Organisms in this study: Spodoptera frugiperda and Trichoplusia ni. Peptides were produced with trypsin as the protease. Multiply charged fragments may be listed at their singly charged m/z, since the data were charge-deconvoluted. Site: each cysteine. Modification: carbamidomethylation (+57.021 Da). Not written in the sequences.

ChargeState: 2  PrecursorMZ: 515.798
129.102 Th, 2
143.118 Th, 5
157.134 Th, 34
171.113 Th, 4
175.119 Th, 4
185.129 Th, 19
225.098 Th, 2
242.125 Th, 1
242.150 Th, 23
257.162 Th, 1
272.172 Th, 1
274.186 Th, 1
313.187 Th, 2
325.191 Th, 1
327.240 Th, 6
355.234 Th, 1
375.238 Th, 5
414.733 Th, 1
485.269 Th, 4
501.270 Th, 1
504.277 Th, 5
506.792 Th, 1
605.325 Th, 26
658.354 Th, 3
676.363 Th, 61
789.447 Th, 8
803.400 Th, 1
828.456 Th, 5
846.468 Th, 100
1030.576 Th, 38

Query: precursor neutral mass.
Taking the proton mass 1.00728 off the m/z and then multiplying by 2 gives 1029.581 Da.

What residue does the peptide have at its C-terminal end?
Arginine, R.

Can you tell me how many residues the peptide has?
Residues: 10.

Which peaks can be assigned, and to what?
175.12: y1, 274.19: y2, 375.24: y3, 504.28: y4, 605.33: y5, 676.36: y6, 789.45: y7, 846.47: y8, 185.13: b2, 242.15: b3, 355.23: b4, 257.16: y2-NH3, 658.35: y6-H2O, 828.46: y8-H2O, 414.73: y8-H2O++, 157.13: a2, 327.24: a4, 506.79: p-H2O++, 143.12: LG-CO internal, 171.11: LG internal

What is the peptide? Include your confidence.
ALGLATETVR (99%)